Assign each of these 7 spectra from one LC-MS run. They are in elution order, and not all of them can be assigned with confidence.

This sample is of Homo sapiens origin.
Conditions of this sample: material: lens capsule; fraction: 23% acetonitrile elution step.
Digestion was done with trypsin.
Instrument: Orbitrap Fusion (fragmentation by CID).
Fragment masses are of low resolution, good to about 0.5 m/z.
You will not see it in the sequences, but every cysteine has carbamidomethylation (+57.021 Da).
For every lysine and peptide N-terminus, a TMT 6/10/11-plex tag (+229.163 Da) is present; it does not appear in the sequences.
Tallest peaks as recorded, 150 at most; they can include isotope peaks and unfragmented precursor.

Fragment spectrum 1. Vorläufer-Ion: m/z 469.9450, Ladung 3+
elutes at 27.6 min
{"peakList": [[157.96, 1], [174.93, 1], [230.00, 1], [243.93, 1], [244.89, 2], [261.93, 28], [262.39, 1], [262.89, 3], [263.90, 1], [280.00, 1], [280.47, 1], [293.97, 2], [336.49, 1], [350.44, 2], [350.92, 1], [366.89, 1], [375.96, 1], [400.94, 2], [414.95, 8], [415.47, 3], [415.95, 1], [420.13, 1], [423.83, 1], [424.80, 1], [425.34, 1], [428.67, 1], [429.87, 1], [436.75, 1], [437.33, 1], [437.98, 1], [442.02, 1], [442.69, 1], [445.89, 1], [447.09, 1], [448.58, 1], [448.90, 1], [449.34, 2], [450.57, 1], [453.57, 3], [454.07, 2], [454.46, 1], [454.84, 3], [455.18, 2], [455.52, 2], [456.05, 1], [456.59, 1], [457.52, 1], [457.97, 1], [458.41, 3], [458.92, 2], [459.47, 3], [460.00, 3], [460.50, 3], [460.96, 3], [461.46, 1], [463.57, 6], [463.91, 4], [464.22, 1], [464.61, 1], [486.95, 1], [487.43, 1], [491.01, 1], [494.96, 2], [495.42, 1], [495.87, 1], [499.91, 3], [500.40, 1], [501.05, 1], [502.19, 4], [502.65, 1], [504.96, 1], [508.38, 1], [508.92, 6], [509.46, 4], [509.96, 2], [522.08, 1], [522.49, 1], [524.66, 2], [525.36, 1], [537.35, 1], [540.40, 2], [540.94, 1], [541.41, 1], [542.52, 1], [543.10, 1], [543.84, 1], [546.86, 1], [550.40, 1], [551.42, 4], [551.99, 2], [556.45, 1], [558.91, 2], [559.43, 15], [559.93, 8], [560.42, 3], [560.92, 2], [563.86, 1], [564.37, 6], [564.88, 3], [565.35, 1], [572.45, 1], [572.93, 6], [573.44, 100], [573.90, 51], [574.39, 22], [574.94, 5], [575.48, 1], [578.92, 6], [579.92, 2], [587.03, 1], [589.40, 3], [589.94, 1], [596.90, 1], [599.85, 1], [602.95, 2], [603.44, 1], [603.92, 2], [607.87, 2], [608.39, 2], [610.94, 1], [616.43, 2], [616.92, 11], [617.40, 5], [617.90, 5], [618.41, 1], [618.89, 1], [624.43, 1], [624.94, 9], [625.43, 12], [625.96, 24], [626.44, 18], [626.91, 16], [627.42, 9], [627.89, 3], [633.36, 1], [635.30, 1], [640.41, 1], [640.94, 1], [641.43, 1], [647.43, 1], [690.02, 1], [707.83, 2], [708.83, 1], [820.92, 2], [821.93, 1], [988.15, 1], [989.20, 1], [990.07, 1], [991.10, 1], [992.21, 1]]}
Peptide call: KLESTESR, probability 0.70
Interpreted peaks:
* 261.93 = y2
* 415.47 = b3^2
* 458.92 = b4^2
* 509.46 = b5^2
* 559.43 = a1
* 573.44 = b6^2
* 617.40 = b7^2

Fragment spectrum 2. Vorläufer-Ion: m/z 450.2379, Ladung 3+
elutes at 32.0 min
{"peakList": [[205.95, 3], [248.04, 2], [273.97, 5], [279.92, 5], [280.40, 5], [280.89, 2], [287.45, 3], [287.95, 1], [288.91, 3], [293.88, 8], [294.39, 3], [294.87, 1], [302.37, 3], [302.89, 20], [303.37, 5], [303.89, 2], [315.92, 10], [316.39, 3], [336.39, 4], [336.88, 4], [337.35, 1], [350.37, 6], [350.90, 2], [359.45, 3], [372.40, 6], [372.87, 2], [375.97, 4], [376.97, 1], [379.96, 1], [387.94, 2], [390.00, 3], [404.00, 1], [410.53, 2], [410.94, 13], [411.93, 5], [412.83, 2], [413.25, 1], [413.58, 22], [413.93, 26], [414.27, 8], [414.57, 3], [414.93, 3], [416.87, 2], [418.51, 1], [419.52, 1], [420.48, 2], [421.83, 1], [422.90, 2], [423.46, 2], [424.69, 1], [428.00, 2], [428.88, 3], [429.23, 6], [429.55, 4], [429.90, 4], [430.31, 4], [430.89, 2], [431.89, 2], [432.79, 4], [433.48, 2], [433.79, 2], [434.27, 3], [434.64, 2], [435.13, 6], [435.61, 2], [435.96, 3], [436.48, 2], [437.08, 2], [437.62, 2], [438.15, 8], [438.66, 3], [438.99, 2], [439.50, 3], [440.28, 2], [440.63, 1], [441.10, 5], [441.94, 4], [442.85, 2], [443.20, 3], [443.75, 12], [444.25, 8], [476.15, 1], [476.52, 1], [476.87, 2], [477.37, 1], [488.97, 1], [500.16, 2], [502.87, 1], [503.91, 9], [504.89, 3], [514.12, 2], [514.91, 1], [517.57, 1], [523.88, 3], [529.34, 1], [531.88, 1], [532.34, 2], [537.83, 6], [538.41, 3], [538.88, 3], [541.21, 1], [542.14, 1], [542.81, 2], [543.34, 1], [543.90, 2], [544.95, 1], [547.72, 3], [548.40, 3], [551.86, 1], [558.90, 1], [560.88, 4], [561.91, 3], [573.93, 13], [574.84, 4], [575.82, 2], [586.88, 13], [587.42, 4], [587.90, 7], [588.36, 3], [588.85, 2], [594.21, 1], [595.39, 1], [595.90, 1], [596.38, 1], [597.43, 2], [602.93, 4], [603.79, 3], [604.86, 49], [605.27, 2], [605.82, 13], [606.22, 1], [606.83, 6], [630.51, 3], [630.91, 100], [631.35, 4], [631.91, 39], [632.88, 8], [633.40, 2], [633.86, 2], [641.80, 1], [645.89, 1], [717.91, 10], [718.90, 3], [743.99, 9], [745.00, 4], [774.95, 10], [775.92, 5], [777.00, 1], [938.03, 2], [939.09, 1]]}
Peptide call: CNTLGYHVR, probability 0.90
Interpreted peaks:
* 302.89 = b3^2
* 315.92 = y5^2
* 410.94 = y3
* 411.93 = y3 iso1
* 413.93 = y7-H2O^2
* 444.25 = precursor-H2O^3
* 503.91 = b2
* 504.89 = b2 iso1
* 573.93 = y4
* 574.84 = y4 iso1
* 586.88 = b3-H2O
* 604.86 = b3
* 630.91 = y5
* 717.91 = b4
* 718.90 = b4 iso1
* 743.99 = y6
* 745.00 = y6 iso1
* 774.95 = b5
* 775.92 = b5 iso1
* 938.03 = b6
* 939.09 = b6 iso1

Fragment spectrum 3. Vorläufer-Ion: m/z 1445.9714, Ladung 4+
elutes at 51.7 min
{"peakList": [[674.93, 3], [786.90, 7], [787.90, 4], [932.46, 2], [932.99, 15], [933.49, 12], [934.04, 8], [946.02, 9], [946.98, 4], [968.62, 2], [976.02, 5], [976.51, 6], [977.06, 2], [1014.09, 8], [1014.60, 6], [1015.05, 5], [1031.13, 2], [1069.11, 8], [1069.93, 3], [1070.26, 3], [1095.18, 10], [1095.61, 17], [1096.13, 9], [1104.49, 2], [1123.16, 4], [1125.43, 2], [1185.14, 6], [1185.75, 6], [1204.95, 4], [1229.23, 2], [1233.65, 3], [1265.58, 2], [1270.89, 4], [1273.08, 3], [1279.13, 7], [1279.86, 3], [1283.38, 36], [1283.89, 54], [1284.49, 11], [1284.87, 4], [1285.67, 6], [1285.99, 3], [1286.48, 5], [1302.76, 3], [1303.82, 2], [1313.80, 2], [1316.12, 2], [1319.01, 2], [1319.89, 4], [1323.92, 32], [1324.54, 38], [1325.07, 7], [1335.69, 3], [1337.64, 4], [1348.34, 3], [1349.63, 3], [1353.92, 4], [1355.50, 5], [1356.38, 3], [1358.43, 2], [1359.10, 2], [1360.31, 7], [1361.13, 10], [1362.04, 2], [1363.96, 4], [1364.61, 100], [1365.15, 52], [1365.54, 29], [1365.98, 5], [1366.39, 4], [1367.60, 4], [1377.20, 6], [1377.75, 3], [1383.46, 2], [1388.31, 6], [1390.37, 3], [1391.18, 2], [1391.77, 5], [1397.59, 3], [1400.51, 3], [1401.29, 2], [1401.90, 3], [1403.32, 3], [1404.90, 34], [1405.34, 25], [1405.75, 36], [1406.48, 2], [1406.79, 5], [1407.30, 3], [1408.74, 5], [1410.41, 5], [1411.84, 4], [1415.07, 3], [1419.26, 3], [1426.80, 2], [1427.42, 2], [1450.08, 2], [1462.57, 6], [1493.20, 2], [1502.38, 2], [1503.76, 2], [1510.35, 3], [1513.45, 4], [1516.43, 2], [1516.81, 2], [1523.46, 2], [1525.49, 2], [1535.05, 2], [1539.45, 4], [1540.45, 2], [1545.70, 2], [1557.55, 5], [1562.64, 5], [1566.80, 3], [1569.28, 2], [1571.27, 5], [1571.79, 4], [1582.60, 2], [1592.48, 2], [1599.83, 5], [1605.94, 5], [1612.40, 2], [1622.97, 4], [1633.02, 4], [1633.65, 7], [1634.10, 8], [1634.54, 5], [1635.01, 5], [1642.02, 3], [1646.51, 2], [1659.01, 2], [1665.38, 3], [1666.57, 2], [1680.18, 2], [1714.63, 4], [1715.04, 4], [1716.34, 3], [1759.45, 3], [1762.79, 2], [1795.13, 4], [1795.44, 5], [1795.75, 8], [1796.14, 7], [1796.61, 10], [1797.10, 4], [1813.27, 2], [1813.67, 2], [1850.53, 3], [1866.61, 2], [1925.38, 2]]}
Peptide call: unidentified

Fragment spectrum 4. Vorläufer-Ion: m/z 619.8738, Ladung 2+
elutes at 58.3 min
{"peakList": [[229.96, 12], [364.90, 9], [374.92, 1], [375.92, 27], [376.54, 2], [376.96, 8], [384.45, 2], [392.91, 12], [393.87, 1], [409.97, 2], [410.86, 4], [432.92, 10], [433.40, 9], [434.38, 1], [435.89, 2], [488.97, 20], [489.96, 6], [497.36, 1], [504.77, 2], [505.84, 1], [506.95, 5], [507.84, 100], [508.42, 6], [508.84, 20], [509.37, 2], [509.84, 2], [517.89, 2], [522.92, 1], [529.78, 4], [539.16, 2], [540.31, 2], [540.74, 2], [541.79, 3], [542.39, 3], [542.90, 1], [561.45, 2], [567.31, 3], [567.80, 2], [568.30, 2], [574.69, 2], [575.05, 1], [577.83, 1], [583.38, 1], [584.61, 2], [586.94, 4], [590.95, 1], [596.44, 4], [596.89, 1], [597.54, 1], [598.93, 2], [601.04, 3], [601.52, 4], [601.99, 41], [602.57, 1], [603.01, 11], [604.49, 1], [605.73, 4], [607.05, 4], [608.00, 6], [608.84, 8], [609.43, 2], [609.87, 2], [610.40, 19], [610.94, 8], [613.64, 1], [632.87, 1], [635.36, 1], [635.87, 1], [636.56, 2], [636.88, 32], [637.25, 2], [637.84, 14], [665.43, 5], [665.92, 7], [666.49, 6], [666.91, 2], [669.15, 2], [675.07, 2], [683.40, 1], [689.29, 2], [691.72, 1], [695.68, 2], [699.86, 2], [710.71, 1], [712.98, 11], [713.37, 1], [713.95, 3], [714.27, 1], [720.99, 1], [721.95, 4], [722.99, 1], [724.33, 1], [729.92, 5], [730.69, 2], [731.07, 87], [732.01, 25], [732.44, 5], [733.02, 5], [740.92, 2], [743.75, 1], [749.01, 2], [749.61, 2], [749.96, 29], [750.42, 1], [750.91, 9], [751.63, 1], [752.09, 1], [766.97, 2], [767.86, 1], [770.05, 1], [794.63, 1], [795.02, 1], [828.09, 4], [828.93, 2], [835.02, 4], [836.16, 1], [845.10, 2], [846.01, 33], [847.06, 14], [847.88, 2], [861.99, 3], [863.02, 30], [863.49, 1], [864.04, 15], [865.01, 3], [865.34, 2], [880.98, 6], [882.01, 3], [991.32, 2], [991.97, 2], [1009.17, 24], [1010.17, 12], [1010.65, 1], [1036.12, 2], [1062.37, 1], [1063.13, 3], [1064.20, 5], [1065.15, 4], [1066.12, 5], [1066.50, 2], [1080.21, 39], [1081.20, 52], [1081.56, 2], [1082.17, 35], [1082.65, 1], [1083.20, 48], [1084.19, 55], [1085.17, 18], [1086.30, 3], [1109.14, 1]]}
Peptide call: unidentified

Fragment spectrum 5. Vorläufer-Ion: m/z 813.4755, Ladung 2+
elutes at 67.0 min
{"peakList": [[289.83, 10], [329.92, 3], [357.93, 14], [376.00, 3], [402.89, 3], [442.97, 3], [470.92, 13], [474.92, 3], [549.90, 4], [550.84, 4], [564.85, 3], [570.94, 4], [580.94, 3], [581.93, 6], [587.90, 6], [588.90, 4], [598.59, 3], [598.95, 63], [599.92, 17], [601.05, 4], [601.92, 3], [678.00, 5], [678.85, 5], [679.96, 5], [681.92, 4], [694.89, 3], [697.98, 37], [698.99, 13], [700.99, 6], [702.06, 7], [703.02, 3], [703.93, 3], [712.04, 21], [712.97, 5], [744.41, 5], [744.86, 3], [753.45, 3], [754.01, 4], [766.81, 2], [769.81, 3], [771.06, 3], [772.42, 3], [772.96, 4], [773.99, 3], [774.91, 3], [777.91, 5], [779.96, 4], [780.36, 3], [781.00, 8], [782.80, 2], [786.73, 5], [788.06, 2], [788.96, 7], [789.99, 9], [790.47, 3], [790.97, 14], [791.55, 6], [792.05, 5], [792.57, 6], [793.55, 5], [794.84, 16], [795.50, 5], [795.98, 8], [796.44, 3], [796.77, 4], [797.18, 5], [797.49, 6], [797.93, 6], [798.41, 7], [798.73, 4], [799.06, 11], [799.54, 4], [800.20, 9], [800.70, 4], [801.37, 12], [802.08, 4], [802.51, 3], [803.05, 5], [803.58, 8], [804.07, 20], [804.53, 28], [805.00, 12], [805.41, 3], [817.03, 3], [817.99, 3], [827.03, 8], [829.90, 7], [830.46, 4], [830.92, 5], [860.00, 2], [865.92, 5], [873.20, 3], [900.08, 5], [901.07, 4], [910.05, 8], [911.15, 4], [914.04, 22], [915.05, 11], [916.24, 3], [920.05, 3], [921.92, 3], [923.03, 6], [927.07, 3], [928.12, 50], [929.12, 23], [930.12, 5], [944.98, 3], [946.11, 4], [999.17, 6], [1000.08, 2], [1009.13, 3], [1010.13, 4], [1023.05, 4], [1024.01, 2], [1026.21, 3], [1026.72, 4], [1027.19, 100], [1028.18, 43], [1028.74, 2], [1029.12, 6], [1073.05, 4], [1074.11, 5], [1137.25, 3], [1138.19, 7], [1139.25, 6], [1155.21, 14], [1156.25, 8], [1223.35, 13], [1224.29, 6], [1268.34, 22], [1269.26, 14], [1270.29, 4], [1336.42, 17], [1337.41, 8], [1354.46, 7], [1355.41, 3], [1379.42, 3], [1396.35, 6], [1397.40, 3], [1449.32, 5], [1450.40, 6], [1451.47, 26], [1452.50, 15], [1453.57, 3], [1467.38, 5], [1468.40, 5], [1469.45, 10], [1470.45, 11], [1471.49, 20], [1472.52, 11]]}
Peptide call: QLQLSEVPVLDR, probability 0.99
Interpreted peaks:
* 289.83 = y2
* 329.92 = a1
* 357.93 = b1
* 402.89 = y3
* 442.97 = a2
* 470.92 = b2
* 598.95 = y5 or b3
* 697.98 = y6
* 698.99 = y6 iso1
* 712.04 = b4
* 712.97 = b4 iso1
* 781.00 = b5-H2O
* 799.06 = b5
* 804.07 = precursor-H2O^2
* 827.03 = y7
* 910.05 = b6-H2O
* 914.04 = y8
* 915.05 = y8 iso1
* 928.12 = b6
* 929.12 = b6 iso1
* 1027.19 = y9
* 1028.18 = y9 iso1
* 1137.25 = y10-H2O
* 1138.19 = y10-NH3
* 1139.25 = y10-NH3 iso1
* 1155.21 = y10
* 1156.25 = y10 iso1
* 1223.35 = b9
* 1224.29 = b9 iso1
* 1268.34 = y11
* 1269.26 = y11 iso1
* 1336.42 = b10
* 1337.41 = b10 iso1
* 1451.47 = b11
* 1452.50 = b11 iso1

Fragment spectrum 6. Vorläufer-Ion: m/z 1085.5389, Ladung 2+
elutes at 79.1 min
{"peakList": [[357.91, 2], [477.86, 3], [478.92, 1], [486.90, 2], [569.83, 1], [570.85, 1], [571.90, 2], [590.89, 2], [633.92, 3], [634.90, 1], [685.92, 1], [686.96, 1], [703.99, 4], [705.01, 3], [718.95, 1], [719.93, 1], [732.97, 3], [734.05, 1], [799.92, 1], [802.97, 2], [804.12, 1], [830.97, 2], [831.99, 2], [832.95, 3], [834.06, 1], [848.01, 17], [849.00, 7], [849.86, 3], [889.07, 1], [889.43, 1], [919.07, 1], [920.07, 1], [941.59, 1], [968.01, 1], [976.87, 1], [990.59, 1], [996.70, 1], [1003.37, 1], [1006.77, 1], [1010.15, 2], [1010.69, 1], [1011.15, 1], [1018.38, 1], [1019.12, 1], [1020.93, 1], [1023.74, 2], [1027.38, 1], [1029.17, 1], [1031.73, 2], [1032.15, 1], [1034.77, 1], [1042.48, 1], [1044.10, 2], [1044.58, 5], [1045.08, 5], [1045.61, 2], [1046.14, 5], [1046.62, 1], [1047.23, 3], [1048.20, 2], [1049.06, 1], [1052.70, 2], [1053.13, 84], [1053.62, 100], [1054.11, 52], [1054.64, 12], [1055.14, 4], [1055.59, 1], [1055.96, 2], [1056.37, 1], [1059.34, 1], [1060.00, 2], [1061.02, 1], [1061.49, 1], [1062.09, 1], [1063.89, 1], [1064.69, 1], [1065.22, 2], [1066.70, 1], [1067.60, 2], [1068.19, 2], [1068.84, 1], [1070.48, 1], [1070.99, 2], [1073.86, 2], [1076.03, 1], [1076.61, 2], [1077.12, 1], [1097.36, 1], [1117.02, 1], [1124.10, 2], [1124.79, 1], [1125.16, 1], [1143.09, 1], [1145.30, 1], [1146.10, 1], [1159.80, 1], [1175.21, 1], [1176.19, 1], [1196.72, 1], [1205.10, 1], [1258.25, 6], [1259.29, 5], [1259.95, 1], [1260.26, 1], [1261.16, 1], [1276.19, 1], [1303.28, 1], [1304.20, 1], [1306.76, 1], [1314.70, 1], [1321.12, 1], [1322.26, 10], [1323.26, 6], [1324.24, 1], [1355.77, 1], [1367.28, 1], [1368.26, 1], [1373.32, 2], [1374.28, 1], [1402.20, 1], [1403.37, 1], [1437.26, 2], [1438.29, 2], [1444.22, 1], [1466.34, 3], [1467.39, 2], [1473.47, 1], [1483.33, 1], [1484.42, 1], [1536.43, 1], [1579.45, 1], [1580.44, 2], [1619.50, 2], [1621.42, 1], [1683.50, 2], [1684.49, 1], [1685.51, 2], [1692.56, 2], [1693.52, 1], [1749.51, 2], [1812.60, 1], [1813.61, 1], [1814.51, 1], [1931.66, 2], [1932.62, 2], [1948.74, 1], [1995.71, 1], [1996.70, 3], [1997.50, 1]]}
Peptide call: QEFVDM(+15.99)EGWVLLSTDR, probability 0.90
Interpreted peaks:
* 477.86 = y4
* 478.92 = y4 iso1
* 486.90 = b2
* 590.89 = y5
* 633.92 = b3
* 634.90 = b3 iso1
* 703.99 = y6
* 732.97 = b4
* 734.05 = b4 iso1
* 802.97 = y7
* 804.12 = y7 iso1
* 848.01 = b5
* 849.00 = b5 iso1
* 1046.14 = y9
* 1124.10 = b7
* 1322.26 = y11
* 1323.26 = y11 iso1
* 1466.34 = b10
* 1467.39 = b10 iso1
* 1692.56 = b12
* 1693.52 = b12 iso1

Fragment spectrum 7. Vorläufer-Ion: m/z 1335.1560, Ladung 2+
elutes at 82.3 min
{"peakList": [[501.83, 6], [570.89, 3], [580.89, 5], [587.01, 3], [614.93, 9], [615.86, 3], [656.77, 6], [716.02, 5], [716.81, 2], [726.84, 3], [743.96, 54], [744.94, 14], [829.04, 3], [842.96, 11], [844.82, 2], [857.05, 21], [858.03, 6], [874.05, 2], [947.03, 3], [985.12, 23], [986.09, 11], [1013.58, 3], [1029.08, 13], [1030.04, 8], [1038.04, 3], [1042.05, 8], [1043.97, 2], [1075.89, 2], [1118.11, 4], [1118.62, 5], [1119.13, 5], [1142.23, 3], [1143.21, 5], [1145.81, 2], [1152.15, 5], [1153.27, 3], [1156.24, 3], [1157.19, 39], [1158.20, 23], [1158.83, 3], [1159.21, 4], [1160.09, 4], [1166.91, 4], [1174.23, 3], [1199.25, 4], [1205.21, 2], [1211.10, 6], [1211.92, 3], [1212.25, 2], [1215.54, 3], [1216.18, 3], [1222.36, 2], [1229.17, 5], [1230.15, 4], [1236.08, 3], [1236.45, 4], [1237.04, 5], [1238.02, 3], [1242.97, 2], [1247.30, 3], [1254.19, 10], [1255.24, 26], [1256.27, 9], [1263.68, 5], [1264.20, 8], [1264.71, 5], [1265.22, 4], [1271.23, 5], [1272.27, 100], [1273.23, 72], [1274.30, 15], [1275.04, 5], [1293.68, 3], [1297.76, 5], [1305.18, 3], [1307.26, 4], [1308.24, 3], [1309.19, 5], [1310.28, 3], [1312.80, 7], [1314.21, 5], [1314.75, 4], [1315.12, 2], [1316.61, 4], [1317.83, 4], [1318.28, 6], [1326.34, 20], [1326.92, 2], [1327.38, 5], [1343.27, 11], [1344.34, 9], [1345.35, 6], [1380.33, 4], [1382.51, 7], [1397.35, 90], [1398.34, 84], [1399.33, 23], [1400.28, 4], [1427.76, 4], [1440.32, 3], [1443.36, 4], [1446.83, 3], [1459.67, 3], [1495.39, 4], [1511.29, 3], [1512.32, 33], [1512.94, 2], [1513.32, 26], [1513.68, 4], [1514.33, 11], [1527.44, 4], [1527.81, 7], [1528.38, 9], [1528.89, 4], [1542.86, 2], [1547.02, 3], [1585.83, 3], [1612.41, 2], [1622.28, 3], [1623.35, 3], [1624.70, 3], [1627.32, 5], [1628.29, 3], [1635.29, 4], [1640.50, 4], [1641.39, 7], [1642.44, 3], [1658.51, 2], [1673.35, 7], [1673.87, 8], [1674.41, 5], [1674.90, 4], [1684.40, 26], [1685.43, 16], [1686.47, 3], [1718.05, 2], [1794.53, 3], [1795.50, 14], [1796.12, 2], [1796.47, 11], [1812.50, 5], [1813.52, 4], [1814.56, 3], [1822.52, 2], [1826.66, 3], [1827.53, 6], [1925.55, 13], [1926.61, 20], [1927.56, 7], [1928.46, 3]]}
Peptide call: GNTIEIQGDDAPSLWVYGFSDR, probability 0.99
Interpreted peaks:
* 501.83 = b3
* 580.89 = y5
* 587.01 = a4
* 614.93 = b4
* 615.86 = b4 iso1
* 716.02 = a5
* 743.96 = y6
* 744.94 = y6 iso1
* 842.96 = y7
* 857.05 = b6
* 858.03 = b6 iso1
* 985.12 = b7
* 986.09 = b7 iso1
* 1029.08 = y8
* 1030.04 = y8 iso1
* 1142.23 = y9
* 1157.19 = b9
* 1158.20 = b9 iso1
* 1229.17 = y10
* 1230.15 = y10 iso1
* 1254.19 = b10-H2O
* 1255.24 = b10-NH3
* 1256.27 = b10-NH3 iso1
* 1272.27 = b10
* 1273.23 = b10 iso1
* 1343.27 = b11
* 1344.34 = b11 iso1
* 1380.33 = y12-NH3
* 1397.35 = y12
* 1398.34 = y12 iso1
* 1440.32 = b12
* 1512.32 = y13
* 1527.44 = b13
* 1627.32 = y14
* 1628.29 = y14 iso1
* 1640.50 = b14
* 1684.40 = y15
* 1685.43 = y15 iso1
* 1794.53 = y16-H2O
* 1795.50 = y16-NH3
* 1812.50 = y16
* 1813.52 = y16 iso1
* 1826.66 = b15
* 1925.55 = y17